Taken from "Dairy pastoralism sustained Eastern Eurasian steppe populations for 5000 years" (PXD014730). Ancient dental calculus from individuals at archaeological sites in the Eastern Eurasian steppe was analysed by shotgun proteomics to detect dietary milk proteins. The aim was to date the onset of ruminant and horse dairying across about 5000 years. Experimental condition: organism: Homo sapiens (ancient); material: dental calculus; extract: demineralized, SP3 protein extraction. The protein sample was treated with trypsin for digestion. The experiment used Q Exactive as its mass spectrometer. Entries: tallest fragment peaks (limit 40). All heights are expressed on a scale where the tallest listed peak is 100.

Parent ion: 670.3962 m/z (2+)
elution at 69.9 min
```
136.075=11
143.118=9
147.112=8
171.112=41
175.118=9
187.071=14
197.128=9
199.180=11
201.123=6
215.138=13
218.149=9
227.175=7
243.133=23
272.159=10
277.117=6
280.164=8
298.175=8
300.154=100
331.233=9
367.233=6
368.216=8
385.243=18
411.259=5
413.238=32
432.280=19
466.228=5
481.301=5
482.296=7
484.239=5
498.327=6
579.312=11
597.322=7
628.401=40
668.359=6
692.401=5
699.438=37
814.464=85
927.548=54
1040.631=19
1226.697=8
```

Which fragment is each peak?
- 143.118: a2
- 147.112: y1
- 171.112: b2
- 187.071: internal-GE
- 197.128: internal-PV
- 199.180: internal-LI-CO
- 201.123: y2-NH3
- 215.138: internal-TL
- 218.149: y2
- 227.175: internal-LI
- 243.133: internal-EL
- 272.159: a3
- 280.164: internal-PVT-H2O
- 298.175: internal-PVT
- 300.154: b3
- 331.233: y3
- 385.243: a4
- 411.259: internal-PVTL
- 413.238: b4
- 432.280: y4
- 482.296: internal-PVTLA
- 628.401: y6
- 699.438: y7
- 814.464: y8
- 927.548: y9
- 1040.631: y10
- 1226.697: y12

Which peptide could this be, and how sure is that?
1. LGELIDAPVTLAK [almost certain, 99%]

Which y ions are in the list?
y1, y2, y3, y4, y6, y7, y8, y9, y10 and y12.

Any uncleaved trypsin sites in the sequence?
No, none.